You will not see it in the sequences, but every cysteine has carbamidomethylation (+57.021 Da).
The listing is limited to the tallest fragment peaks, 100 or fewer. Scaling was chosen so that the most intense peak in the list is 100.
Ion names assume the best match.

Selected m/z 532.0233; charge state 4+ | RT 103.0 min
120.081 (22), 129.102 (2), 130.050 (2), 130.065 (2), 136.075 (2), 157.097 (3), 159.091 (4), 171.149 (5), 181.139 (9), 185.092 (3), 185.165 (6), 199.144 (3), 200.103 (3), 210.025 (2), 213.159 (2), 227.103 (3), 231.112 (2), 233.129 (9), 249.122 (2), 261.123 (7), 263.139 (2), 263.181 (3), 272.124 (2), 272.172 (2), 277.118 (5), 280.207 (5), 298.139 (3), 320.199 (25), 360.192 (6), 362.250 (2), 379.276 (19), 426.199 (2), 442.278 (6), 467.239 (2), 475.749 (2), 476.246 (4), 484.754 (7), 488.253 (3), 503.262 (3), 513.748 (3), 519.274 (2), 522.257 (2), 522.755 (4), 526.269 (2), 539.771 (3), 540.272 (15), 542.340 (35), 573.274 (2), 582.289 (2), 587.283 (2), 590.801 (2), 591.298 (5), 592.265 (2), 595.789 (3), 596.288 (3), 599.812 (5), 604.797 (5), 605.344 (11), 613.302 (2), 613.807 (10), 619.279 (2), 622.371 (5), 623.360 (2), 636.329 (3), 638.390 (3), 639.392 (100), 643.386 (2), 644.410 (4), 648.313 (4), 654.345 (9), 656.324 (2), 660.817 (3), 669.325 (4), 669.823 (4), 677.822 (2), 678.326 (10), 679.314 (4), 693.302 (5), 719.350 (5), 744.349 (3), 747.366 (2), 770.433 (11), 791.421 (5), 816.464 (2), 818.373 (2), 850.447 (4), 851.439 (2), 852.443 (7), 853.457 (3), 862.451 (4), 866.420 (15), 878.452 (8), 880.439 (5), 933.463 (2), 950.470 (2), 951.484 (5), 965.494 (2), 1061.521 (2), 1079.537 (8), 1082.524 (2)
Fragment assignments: {"Imm-F": 120.081, "Imm-Y": 136.075, "internal-VV-28": 171.149, "y(1)": 181.139, "internal-VV": 199.144, "internal-AQ": 200.103, "internal-PE": 227.103, "internal-PY-28": 233.129, "internal-FE-28": 249.122, "internal-PY": 261.123, "internal-YV": 263.139, "y(2)-17": 263.181, "internal-FE": 277.118, "y(2)": 280.207, "internal-PEA": 298.139, "y(5)^2": 320.199, "internal-PYV": 360.192, "y(3)-17": 362.250, "y(3)": 379.276, "internal-PEAQ": 426.199, "b(8)-18^2": 467.239, "b(8)^2": 476.246, "b(9)^2": 540.272, "y(4)": 542.340, "b(10)-18^2": 604.797, "b(10)^2": 613.807, "y(5)-17": 622.371, "b(5)-18": 636.329, "y(5)": 639.392, "b(5)": 654.345, "b(11)-18^2": 669.325, "b(11)-18^2 isotope": 669.823, "b(11)^2": 678.326, "y(6)": 770.433, "a(7)": 852.443, "b(7)": 880.439, "b(8)-18": 933.463, "b(8)": 951.484, "b(9)-18": 1061.521, "b(9)": 1079.537}
Possible identities:
* EK[Label:2H(4)]DR[Label:13C(6)]DPEAQFEMPYVVR[Label:13C(6)]: 0.99
PTMs: a SILAC label on K2, a heavy SILAC label on R4 and a heavy SILAC label on R17
Formula: C80[13C]12H137[2H]4N25O30S
Mass error: -0.5 ppm
Matched intensity: 66%
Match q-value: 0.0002
From protein: Protein arginine N-methyltransferase 5 (PRMT5, O14744)
Residues: 489-505
Measured neutral mass: 2124.064 Da
Residues the ladder does not order: E1-D5, P6-E7

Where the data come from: Organism(s): Homo sapiens. Triplex SILAC HEK293T, PP7-tagged RNA baits captured with PCP-3xFLAG on M2 FLAG beads; on-bead DTT reduction and trypsin digestion; 50 cm PepMap C18 nano-LC, 180 min gradient; Orbitrap Fusion. Conditions of this sample: strain: HEK293T; material: cells; extract: FLAG pull-down of PP7-tagged RNA. The proteins had been digested by trypsin. How were the spectra acquired? On Orbitrap Fusion, using HCD.